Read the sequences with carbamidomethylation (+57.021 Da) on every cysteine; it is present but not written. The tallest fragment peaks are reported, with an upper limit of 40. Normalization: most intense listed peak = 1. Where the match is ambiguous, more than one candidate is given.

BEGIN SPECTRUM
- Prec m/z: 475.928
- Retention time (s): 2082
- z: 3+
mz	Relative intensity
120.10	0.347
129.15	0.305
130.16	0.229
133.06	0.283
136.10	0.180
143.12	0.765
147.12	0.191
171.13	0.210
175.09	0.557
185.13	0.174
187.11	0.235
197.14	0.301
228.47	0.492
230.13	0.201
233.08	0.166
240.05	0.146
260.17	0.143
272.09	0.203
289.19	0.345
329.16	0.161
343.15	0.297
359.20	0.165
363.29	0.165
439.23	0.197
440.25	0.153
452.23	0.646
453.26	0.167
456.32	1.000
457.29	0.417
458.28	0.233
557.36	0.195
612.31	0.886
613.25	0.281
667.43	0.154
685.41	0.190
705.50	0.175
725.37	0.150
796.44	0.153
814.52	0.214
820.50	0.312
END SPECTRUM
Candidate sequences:
1. GILNDVEQTPAIR	secure
PTMs: none; Calculated monoisotopic mass: 1424.7623 Da; Source protein: Elongation factor G (fusA, P57593); Observed mass: 1424.762 Da
Assignments:
a2 143.12
b2 171.13
y1 175.09
y6++ 343.15
y3 359.20
y4-NH3 439.23
y4 456.32
y5 557.36
b6 612.31
b6 isotope 613.25
y6-H2O 667.43
y6 685.41
y7-H2O 796.44
y7 814.52

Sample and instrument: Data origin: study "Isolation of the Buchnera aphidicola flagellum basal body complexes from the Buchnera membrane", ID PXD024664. This one is from Buchnera aphidicola str. APS (Acyrthosiphon pisum). Experimental condition: strain: APS (symbiont of Acyrthosiphon pisum); material: Buchnera cells isolated from pea aphids; host: Acyrthosiphon pisum line LSR1, 4th instar. The proteins were cleaved with trypsin. Measured on Orbitrap Fusion. Fragments were measured at unit resolution, so match them within 0.5 m/z.